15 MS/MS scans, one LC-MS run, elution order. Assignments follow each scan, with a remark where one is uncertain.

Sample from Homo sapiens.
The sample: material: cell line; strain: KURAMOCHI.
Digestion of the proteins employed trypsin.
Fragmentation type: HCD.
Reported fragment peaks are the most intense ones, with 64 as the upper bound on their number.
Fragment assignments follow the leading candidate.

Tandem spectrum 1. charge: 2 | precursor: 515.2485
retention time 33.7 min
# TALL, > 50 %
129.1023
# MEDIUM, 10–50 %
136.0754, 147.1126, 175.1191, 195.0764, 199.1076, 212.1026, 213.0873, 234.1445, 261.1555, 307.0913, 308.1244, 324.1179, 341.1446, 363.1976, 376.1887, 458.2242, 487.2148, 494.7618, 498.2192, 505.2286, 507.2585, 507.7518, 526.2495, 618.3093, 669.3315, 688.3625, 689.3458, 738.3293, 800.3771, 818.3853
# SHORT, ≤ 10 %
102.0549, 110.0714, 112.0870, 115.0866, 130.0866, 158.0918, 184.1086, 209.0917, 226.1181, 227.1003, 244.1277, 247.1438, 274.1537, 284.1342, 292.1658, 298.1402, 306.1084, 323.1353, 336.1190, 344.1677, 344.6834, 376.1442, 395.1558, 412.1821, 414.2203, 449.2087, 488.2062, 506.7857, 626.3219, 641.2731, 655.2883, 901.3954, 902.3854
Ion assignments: 102.0549 is Imm-E, 129.1023 is y1-H2O, 130.0866 is y1-NH3, 147.1126 is y1, 184.1086 is a2, 195.0764 is b2-NH3, 212.1026 is b2, 244.1277 is y2-NH3, 261.1555 is y2, 298.1402 is int. PEA, 323.1353 is b3-H2O, 324.1179 is b3-NH3, 341.1446 is b3, 395.1558 is b4-NH3, 412.1821 is b4, 458.2242 is y8^2, 487.2148 is y4-H2O, 505.2286 is y4, 507.2585 is b5-H2O, 618.3093 is y5, 655.2883 is int. PEAIED, 689.3458 is y6, 800.3771 is y7-H2O, 818.3853 is y7
Leading candidate: NPEAIEDNK
Probability: 0.99
Mods: none | From protein: Cadherin-6 (CDH6, P55285) | Residues: 679-687 | Order not fixed by the main ion series: E6-D7

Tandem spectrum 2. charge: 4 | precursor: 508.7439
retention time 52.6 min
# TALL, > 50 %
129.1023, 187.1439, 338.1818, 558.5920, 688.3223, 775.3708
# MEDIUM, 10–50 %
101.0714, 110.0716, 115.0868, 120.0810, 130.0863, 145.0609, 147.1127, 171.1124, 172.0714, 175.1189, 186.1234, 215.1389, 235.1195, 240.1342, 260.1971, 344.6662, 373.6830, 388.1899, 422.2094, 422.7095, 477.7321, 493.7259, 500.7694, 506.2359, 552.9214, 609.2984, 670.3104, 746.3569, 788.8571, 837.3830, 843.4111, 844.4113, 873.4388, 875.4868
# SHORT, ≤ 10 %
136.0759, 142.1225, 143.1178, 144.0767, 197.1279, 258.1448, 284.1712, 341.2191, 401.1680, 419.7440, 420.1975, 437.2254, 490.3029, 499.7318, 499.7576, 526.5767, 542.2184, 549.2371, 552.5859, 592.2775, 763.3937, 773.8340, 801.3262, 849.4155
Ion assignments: 110.0716 is Imm-H, 120.0810 is Imm-F, 129.1023 is y1-H2O, 130.0863 is y1-NH3, 145.0609 is b1, 147.1127 is y1, 240.1342 is b2-H2O, 258.1448 is b2, 284.1712 is y2, 344.6662 is y5^2, 420.1975 is int. PGGHA, 437.2254 is y7^2, 542.2184 is int. PFC(cam)H, 558.5920 is y15^3, 592.2775 is y16^3, 688.3223 is y5, 788.8571 is y14^2, 837.3830 is y15^2, 873.4388 is y7
Leading candidate: (carb)-TLTPGGHAEHDGKPFC(cam)HK
Probability: 0.90
Mods: carbamylation on the N-terminus and carbamidomethylation on C16 | From protein: Cysteine-rich protein 2 (CRIP2, P52943) | Residues: 38-55 | Order not fixed by the main ion series: G5-D11, G12-K13, P14-C16

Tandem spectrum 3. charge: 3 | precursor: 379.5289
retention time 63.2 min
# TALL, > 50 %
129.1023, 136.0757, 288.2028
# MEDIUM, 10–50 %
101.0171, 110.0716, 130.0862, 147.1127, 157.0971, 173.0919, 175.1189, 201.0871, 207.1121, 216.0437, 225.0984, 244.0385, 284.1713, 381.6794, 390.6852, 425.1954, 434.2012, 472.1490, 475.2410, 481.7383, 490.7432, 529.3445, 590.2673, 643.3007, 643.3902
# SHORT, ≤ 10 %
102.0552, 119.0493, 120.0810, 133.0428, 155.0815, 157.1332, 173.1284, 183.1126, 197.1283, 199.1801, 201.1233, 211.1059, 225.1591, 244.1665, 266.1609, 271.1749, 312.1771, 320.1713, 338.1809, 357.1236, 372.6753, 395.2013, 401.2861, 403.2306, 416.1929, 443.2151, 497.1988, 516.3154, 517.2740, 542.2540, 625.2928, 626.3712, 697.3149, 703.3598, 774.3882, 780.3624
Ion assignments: 102.0552 is Imm-E, 110.0716 is Imm-H, 129.1023 is a1, 130.0862 is y1-NH3, 147.1127 is y1, 157.0971 is b1, 173.1284 is int. LS-CO, 183.1126 is int. LS-H2O, 201.1233 is int. LS, 207.1121 is y3^2, 225.0984 is int. SH, 266.1609 is y2-H2O, 284.1713 is y2, 320.1713 is int. LSH-H2O, 338.1809 is int. LSH, 381.6794 is y6-H2O^2, 390.6852 is y6^2, 395.2013 is y3-H2O, 425.1954 is y7-H2O^2, 434.2012 is y7^2, 481.7383 is y8-H2O^2, 490.7432 is y8^2, 497.1988 is int. HTEE, 542.2540 is y4, 625.2928 is y5-H2O, 643.3007 is y5, 780.3624 is y6
Leading candidate: (carb)-ILSHTEEHK
Probability: 0.99
Mods: carbamylation on the N-terminus | From protein: Very-long-chain (3R)-3-hydroxyacyl-CoA dehydratase 2 (HACD2, Q6Y1H2) | Residues: 243-251 | Order not fixed by the main ion series: none

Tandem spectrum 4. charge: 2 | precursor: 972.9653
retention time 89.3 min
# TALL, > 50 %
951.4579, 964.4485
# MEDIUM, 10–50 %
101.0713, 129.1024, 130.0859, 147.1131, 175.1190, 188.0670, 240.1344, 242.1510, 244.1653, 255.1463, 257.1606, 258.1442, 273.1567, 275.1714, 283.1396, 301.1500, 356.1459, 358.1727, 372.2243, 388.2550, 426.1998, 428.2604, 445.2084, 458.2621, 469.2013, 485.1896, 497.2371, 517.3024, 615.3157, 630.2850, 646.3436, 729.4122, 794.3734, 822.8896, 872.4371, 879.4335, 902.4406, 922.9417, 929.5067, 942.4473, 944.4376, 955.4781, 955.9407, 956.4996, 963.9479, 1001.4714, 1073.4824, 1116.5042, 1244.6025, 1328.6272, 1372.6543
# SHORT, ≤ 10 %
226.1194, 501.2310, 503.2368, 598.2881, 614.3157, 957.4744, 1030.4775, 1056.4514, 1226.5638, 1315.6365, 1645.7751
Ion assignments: 101.0713 is Imm-Q, 129.1024 is y1-H2O, 130.0859 is y1-NH3, 147.1131 is y1, 188.0670 is b2, 242.1510 is int. LQ, 257.1606 is y2-H2O, 258.1442 is y2-NH3, 273.1567 is a3, 275.1714 is y2, 283.1396 is b3-H2O, 301.1500 is b3, 356.1459 is int. EPE, 358.1727 is b4, 388.2550 is y3, 445.2084 is b5, 485.1896 is int. EPEE, 517.3024 is y4, 630.2850 is b7, 646.3436 is y5, 794.3734 is y14^2, 822.8896 is y15^2, 872.4371 is y7, 879.4335 is y16^2, 922.9417 is y17^2, 944.4376 is b10, 963.9479 is prec-H2O^2, 964.4485 is prec-NH3^2, 1001.4714 is y8, 1056.4514 is b11-NH3, 1073.4824 is b11, 1116.5042 is y9, 1244.6025 is y10, 1315.6365 is y11, 1372.6543 is y12
Leading candidate: (carb)-GSLGSQGAKDEPEEELQK
Probability: 0.99
Mods: carbamylation on the N-terminus | From protein: Treacle protein (TCOF1, Q13428) | Residues: 1406-1423 | Order not fixed by the main ion series: P12-E13

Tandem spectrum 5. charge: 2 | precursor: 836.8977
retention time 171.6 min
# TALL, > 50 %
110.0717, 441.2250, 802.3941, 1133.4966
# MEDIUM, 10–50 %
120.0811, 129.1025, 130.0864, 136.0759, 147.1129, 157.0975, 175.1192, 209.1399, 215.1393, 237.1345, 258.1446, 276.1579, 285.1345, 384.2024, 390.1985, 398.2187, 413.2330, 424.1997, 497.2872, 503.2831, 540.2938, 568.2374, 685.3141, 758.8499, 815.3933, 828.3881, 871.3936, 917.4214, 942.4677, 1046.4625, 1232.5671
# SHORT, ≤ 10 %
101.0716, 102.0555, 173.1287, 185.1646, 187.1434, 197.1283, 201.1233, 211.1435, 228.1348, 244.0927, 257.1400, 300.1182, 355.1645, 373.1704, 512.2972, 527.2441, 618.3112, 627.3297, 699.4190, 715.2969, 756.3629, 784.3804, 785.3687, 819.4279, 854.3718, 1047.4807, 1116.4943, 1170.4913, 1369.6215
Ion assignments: 102.0555 is Imm-E, 110.0717 is Imm-H, 120.0811 is Imm-F, 129.1025 is a1, 130.0864 is y1-NH3, 147.1129 is y1, 157.0975 is b1, 209.1399 is int. HV-CO, 228.1348 is int. LN, 237.1345 is int. HV, 244.0927 is int. NE, 257.1400 is int. FH-CO, 258.1446 is y2-H2O, 276.1579 is y2, 285.1345 is int. FH, 300.1182 is int. DPS, 373.1704 is y3-NH3, 384.2024 is int. FHV, 390.1985 is y3, 413.2330 is a3, 441.2250 is b3, 503.2831 is y4, 512.2972 is a4, 527.2441 is int. PSDLN, 540.2938 is b4, 618.3112 is y5, 627.3297 is b5, 685.3141 is y12^2, 756.3629 is b6, 758.8499 is y13^2, 784.3804 is y7-H2O, 785.3687 is y7-NH3, 802.3941 is y7, 828.3881 is prec-NH3^2, 871.3936 is b7, 917.4214 is y8, 1046.4625 is y9, 1133.4966 is y10, 1232.5671 is y11, 1369.6215 is y12
Leading candidate: (carb)-LFHVSEDPSDLNEK
Probability: 0.99
Mods: carbamylation on the N-terminus | From protein: Glycogen debranching enzyme (AGL, P35573) | Residues: 1338-1351 | Order not fixed by the main ion series: P8-S9

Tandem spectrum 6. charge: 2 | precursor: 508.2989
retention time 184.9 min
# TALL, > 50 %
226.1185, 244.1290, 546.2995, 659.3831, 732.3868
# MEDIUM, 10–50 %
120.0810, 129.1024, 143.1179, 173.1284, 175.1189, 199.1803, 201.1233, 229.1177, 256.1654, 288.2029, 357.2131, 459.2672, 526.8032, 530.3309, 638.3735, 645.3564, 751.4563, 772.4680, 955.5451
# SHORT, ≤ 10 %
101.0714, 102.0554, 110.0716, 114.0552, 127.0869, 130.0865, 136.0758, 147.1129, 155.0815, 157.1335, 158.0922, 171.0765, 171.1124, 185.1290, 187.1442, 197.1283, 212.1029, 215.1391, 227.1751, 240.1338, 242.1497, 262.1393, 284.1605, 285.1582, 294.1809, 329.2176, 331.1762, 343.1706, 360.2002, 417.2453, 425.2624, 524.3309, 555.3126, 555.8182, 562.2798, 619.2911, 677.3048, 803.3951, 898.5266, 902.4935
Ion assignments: 158.0922 is y1-NH3, 173.1284 is int. LS-CO, 175.1189 is y1, 199.1803 is int. LL-CO, 201.1233 is int. LS, 226.1185 is b2-H2O, 227.1751 is int. LL, 244.1290 is b2, 285.1582 is int. VNA, 329.2176 is a3, 343.1706 is y3-NH3, 357.2131 is b3, 360.2002 is y3, 459.2672 is y4, 546.2995 is y5, 659.3831 is y6, 772.4680 is y7
Leading candidate: (carb)-SLLLSVNAR
Probability: 0.99
Mods: carbamylation on the N-terminus | From protein: Neutral alpha-glucosidase AB (GANAB, Q14697) | Residues: 165-173 | Order not fixed by the main ion series: S1-L2, N7-A8

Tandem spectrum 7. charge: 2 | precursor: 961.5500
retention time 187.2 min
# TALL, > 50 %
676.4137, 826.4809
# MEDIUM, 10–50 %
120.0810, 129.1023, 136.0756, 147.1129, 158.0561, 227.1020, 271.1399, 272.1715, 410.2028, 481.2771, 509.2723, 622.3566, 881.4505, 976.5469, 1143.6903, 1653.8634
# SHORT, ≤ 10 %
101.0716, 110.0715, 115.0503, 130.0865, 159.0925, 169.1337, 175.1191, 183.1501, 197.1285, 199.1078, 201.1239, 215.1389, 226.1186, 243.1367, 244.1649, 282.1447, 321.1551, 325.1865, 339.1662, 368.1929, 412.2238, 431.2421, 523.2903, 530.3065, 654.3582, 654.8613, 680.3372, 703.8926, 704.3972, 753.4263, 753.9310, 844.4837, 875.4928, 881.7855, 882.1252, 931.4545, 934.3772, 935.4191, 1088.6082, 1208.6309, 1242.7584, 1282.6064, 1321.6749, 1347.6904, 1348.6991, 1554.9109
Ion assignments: 110.0715 is Imm-H, 129.1023 is y1-H2O, 130.0865 is y1-NH3, 147.1129 is y1, 158.0561 is b1, 169.1337 is int. VP-CO, 197.1285 is int. VP, 201.1239 is int. VT, 271.1399 is b2, 282.1447 is int. PPS, 325.1865 is int. GAVP, 339.1662 is int. PPSG, 368.1929 is b3, 410.2028 is int. PPSGA, 431.2421 is int. PPHV, 509.2723 is int. PPSGAV, 530.3065 is int. PPHVV, 676.4137 is y6, 680.3372 is b7, 826.4809 is y17^2, 1143.6903 is y11, 1242.7584 is y12, 1554.9109 is y16
Leading candidate: (carb)-NLPPSGAVPVTGIPPHVVK
Probability: 0.90
Mods: carbamylation on the N-terminus | From protein: Ras GTPase-activating protein-binding protein 1 (G3BP1, Q13283) | Residues: 258-276 | Order not fixed by the main ion series: P4-A7, P9-I13, P14-V18

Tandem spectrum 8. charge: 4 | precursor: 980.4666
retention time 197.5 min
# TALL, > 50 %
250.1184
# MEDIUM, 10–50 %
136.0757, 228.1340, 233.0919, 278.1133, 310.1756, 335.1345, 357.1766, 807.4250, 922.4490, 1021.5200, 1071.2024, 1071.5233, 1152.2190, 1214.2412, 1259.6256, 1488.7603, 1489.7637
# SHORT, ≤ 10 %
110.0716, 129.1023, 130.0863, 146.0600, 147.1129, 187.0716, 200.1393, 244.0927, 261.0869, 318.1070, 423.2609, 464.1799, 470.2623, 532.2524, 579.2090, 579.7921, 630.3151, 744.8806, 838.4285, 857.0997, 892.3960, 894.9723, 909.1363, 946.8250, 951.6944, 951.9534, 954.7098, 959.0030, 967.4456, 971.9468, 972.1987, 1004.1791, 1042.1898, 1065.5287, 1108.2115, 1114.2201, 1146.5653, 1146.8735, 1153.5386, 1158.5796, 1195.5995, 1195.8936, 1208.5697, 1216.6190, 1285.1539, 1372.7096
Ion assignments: 110.0716 is Imm-H, 129.1023 is y1-H2O, 130.0863 is y1-NH3, 136.0757 is Imm-Y, 147.1129 is y1, 187.0716 is int. GE, 244.0927 is int. DQ, 250.1184 is a2, 261.0869 is b2-NH3, 278.1133 is b2, 310.1756 is y2, 318.1070 is b3-NH3, 335.1345 is b3, 423.2609 is y3, 464.1799 is b4, 579.2090 is b5, 579.7921 is y10^2, 630.3151 is y11^2, 807.4250 is y7, 838.4285 is y15^2, 857.0997 is y23^3, 894.9723 is y16^2, 909.1363 is y25^3, 922.4490 is y8, 946.8250 is y26^3, 959.0030 is y17^2, 1004.1791 is y28^3, 1021.5200 is y9, 1042.1898 is y29^3, 1071.2024 is y30^3, 1152.2190 is y32^3, 1158.5796 is y10, 1214.2412 is y34^3, 1216.6190 is y22^2, 1259.6256 is y11, 1285.1539 is y23^2, 1372.7096 is y12
Leading candidate: NYGEDQSNGDLGVHSGEELQLTTTITHVDGPTEIYK selected as M+1
Probability: 0.85
Mods: none | From protein: Protein wntless homolog (WLS, Q5T9L3) | Residues: 498-533 | Order not fixed by the main ion series: N1-Y2, G9-D10, G12-V13, S15-L19, G30-E33

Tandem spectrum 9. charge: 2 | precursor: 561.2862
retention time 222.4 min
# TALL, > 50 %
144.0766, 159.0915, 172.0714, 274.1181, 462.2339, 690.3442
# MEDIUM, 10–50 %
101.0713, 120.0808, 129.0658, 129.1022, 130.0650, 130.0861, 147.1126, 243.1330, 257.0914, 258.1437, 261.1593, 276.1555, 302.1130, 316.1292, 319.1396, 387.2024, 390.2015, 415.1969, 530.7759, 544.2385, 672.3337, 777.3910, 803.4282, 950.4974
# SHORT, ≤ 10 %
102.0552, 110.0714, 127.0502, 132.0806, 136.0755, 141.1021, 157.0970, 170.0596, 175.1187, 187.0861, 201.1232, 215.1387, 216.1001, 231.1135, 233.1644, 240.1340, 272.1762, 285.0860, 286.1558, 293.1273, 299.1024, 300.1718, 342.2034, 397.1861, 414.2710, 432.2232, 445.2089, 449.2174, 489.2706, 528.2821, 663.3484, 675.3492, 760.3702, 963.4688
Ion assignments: 101.0713 is Imm-Q, 102.0552 is Imm-E, 120.0808 is Imm-F, 129.1022 is y1-H2O, 130.0861 is y1-NH3, 144.0766 is a1, 147.1126 is y1, 159.0915 is Imm-W, 172.0714 is b1, 215.1387 is int. LE-CO, 233.1644 is int. FL-CO, 243.1330 is int. LE, 258.1437 is y2-H2O, 261.1593 is int. FL, 276.1555 is y2, 286.1558 is int. VW, 302.1130 is b2-NH3, 316.1292 is int. WE, 319.1396 is b2, 342.2034 is int. LEV, 390.2015 is int. FLE, 415.1969 is b3-NH3, 432.2232 is b3, 445.2089 is y3-NH3, 462.2339 is y3, 489.2706 is int. FLEV, 528.2821 is int. LEVW, 544.2385 is b4-NH3, 672.3337 is y5-H2O, 690.3442 is y5, 803.4282 is y6, 950.4974 is y7
Leading candidate: (carb)-QFLEVWEK
Probability: 0.99
Mods: carbamylation on the N-terminus | From protein: Acylamino-acid-releasing enzyme (APEH, P13798) | Residues: 119-126 | Order not fixed by the main ion series: E4-V5

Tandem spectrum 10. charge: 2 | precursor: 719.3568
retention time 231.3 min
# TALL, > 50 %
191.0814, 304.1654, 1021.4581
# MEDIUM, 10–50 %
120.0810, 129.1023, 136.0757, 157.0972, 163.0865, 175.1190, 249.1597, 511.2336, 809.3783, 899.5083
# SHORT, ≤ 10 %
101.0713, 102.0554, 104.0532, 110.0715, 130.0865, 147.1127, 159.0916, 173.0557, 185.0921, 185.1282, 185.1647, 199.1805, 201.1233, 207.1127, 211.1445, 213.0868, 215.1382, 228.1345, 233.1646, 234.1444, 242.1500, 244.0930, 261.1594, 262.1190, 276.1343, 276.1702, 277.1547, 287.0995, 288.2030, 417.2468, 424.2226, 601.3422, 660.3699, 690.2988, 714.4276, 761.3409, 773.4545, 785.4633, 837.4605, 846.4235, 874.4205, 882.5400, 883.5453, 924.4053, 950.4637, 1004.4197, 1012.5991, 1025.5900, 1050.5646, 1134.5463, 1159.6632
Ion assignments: 102.0554 is Imm-E, 120.0810 is Imm-F, 136.0757 is Imm-Y, 163.0865 is a1, 175.1190 is y1, 185.0921 is int. PD-CO, 191.0814 is b1, 211.1445 is int. IP, 213.0868 is int. PD, 276.1702 is a2, 288.2030 is y2, 304.1654 is b2, 417.2468 is b3, 511.2336 is y8^2, 809.3783 is y6, 924.4053 is y7, 1021.4581 is b8, 1134.5463 is y9
Leading candidate: (carb)-FLIPDYNDEIR
Probability: 0.99
Mods: carbamylation on the N-terminus | From protein: KH domain-containing, RNA-binding, signal transduction-associated protein 3 (KHDRBS3, O75525) | Residues: 154-164 | Order not fixed by the main ion series: Y6-D8

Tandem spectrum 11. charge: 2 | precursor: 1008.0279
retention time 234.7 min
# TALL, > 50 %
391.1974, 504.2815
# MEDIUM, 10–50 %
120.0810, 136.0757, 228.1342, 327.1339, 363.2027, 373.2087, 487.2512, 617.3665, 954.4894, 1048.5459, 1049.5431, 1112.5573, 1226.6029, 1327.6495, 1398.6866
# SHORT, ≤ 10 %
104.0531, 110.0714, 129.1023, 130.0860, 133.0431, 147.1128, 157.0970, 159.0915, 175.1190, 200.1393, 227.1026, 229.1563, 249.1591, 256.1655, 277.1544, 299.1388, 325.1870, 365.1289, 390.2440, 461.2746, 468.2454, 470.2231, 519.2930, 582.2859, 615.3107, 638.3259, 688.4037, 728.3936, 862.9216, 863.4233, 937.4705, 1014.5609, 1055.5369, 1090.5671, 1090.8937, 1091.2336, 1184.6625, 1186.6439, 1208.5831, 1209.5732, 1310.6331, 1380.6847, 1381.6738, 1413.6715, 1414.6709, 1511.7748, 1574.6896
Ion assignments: 129.1023 is y1-H2O, 130.0860 is y1-NH3, 136.0757 is Imm-Y, 147.1128 is y1, 200.1393 is a2, 227.1026 is int. PE, 228.1342 is b2, 249.1591 is int. LY-CO, 277.1544 is int. LY, 363.2027 is a3, 373.2087 is y3, 391.1974 is b3, 461.2746 is int. YLIA, 468.2454 is int. PELQ, 470.2231 is y4-NH3, 487.2512 is y4, 504.2815 is b4, 582.2859 is int. PELQN, 615.3107 is y5, 617.3665 is b5, 688.4037 is b6, 728.3936 is y6, 937.4705 is y8-NH3, 954.4894 is y8, 1055.5369 is y9, 1112.5573 is y10, 1208.5831 is y11-H2O, 1209.5732 is y11-NH3, 1226.6029 is y11, 1310.6331 is y12-NH3, 1327.6495 is y12, 1380.6847 is y13-H2O, 1398.6866 is y13, 1511.7748 is y14
Leading candidate: (carb)-ALYLIATNGTPELQNPEK
Probability: 0.99
Mods: carbamylation on the N-terminus | Order not fixed by the main ion series: A1-L2, P11-E12, P16-E17

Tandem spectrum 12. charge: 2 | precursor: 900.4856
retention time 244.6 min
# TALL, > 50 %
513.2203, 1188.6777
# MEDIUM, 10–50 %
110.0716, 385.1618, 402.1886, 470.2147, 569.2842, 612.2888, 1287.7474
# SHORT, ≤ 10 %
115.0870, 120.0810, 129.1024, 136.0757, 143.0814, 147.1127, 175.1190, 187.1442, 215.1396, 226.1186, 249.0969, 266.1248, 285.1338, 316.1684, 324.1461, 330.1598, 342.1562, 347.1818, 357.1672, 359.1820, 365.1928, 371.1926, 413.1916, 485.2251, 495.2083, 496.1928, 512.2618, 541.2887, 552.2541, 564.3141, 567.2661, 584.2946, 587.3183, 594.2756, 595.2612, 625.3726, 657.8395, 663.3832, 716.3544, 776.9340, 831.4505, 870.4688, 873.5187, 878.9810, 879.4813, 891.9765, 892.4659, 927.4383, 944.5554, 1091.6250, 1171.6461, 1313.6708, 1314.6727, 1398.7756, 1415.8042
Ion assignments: 110.0716 is Imm-H, 120.0810 is Imm-F, 175.1190 is y1, 266.1248 is int. HQ, 285.1338 is int. FH, 357.1672 is a3, 365.1928 is int. HQV, 385.1618 is b3, 413.1916 is int. FHQ, 485.2251 is a4, 495.2083 is b4-H2O, 496.1928 is b4-NH3, 512.2618 is int. FHQV, 513.2203 is b4, 564.3141 is y4, 584.2946 is a5, 594.2756 is b5-H2O, 595.2612 is b5-NH3, 612.2888 is b5, 625.3726 is int. PFAPIV, 663.3832 is y5, 776.9340 is y13^2, 873.5187 is y7, 891.9765 is prec-NH3^2, 927.4383 is b8, 944.5554 is y8, 1091.6250 is y9, 1171.6461 is y10-NH3, 1188.6777 is y10, 1287.7474 is y11, 1398.7756 is y12-NH3, 1415.8042 is y12
Leading candidate: (carb)-GFHQVPFAPIVFIER
Probability: 0.99
Mods: carbamylation on the N-terminus | From protein: Glutamine--tRNA ligase (QARS1, P47897) | Residues: 602-616 | Order not fixed by the main ion series: G1-F2, P9-I10, F12-E14

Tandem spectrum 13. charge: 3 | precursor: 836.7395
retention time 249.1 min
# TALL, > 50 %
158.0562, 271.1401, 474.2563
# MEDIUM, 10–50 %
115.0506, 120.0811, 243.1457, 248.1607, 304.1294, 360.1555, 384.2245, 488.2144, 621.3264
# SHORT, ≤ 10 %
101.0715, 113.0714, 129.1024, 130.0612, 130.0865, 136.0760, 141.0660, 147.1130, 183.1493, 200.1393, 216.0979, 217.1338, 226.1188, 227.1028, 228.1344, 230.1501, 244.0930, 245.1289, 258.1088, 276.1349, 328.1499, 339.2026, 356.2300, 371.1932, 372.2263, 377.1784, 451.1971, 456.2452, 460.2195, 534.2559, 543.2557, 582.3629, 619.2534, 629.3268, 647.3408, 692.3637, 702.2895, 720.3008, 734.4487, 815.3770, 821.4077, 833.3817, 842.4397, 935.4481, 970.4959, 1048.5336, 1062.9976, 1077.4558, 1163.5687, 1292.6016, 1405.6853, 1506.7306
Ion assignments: 101.0715 is Imm-Q, 120.0811 is Imm-F, 129.1024 is y1-H2O, 130.0612 is a1, 130.0865 is y1-NH3, 147.1130 is y1, 158.0562 is b1, 200.1393 is int. LN-CO, 216.0979 is int. DQ-CO, 217.1338 is int. PF-CO, 227.1028 is int. PE, 228.1344 is int. LN, 230.1501 is y2-H2O, 243.1457 is a2, 244.0930 is int. DQ, 245.1289 is int. PF, 248.1607 is y2, 271.1401 is b2, 328.1499 is int. PET, 356.2300 is a3, 360.1555 is int. PFD, 384.2245 is b3, 456.2452 is y4-H2O, 474.2563 is y4, 488.2144 is int. PFDQ, 619.2534 is int. PFDQM, 621.3264 is y5, 692.3637 is y6, 720.3008 is int. PFDQMT, 821.4077 is y7, 935.4481 is y8, 1048.5336 is y9, 1062.9976 is y18^2, 1163.5687 is y10, 1292.6016 is y11, 1405.6853 is y12, 1506.7306 is y13
Leading candidate: (carb)-NLIPFDQMTIEDLNEAFPETK
Probability: 0.99
Mods: carbamylation on the N-terminus | From protein: ATP synthase peripheral stalk subunit d, mitochondrial (ATP5PD, O75947) | Residues: 124-144 | Order not fixed by the main ion series: P4-M8, P18-E19

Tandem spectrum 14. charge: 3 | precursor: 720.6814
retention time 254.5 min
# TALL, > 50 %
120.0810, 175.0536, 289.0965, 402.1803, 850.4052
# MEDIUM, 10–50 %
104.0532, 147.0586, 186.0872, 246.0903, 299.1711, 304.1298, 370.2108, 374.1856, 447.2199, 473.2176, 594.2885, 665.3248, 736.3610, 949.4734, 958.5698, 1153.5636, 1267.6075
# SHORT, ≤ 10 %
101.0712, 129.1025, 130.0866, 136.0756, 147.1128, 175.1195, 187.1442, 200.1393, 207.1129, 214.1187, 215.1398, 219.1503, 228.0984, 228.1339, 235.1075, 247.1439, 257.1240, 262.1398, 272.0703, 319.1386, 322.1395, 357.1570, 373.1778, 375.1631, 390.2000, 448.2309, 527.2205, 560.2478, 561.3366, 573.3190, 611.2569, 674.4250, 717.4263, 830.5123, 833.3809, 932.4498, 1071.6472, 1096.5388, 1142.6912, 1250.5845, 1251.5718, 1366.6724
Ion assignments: 101.0712 is Imm-Q, 104.0532 is Imm-M, 120.0810 is Imm-F, 129.1025 is y1-H2O, 130.0866 is y1-NH3, 147.0586 is a1, 147.1128 is y1, 175.0536 is b1, 186.0872 is int. NA, 200.1393 is int. NL-CO, 207.1129 is int. SF-CO, 214.1187 is int. VN, 219.1503 is int. FV-CO, 228.1339 is int. NL, 235.1075 is int. SF, 247.1439 is int. FV, 257.1240 is int. NAA, 262.1398 is y2, 272.0703 is b2-NH3, 289.0965 is b2, 299.1711 is int. NLA, 304.1298 is int. SSF-H2O, 319.1386 is int. NGF, 322.1395 is int. SSF, 374.1856 is a3, 390.2000 is y3, 402.1803 is b3, 447.2199 is y4, 473.2176 is b4, 560.2478 is b5, 594.2885 is y5, 665.3248 is y6, 736.3610 is y7, 833.3809 is y8-NH3, 850.4052 is y8, 932.4498 is y9-NH3, 949.4734 is y9, 1096.5388 is y10, 1153.5636 is y11, 1250.5845 is y12-NH3, 1267.6075 is y12, 1366.6724 is y13
Leading candidate: (carb)-MNLASSFVNGFVNAAFGQDK
Probability: 0.99
Mods: carbamylation on the N-terminus | From protein: 26S proteasome non-ATPase regulatory subunit 2 (PSMD2, Q13200) | Residues: 370-389 | Order not fixed by the main ion series: S6-F7

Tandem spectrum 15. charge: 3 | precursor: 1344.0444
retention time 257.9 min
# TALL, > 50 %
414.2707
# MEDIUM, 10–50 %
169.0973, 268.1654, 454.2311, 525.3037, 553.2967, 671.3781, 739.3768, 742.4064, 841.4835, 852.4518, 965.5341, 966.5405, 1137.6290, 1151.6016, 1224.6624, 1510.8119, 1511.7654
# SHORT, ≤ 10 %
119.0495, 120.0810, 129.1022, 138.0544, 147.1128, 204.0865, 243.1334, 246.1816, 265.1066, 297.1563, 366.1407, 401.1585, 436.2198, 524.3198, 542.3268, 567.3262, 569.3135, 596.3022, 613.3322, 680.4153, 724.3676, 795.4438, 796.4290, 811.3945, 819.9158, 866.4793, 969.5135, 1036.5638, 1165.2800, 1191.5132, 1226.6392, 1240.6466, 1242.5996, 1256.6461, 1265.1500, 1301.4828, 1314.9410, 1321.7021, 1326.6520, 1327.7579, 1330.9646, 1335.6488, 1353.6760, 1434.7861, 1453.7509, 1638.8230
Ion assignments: 129.1022 is y1-H2O, 147.1128 is y1, 169.0973 is int. PA, 243.1334 is int. LE, 246.1816 is y2, 268.1654 is int. VPA, 297.1563 is int. PAQ, 414.2707 is y4, 436.2198 is b5-H2O, 454.2311 is b5, 525.3037 is y5-NH3, 542.3268 is y5, 553.2967 is b6, 567.3262 is int. PAVWL, 569.3135 is y11^2, 596.3022 is int. PAQVAE, 671.3781 is y6, 680.4153 is int. PAVWLL, 739.3768 is b7, 742.4064 is y7, 841.4835 is y8, 852.4518 is b8, 965.5341 is b9, 966.5405 is b9 iso1, 1137.6290 is y11, 1151.6016 is b11, 1224.6624 is y12, 1321.7021 is b13, 1353.6760 is y13, 1434.7861 is b14, 1511.7654 is y15
Leading candidate: GEVPAVWLLDAGIITQETLEALAQGTQ(deam)SPAQVAEQPAVK
Probability: 0.70
Next best: GEVPAVWLLDAGIITQ(deam)ETLEALAQGTQSPAQVAEQPAVK (prob. 0.15); GEVPAVWLLDAGIITQETLEALAQGTQSPAQVAEQPAVK selected as M+1 (prob. 0.10)
From protein: Epiplakin (EPPK1, P58107) | Residues: 1201-1239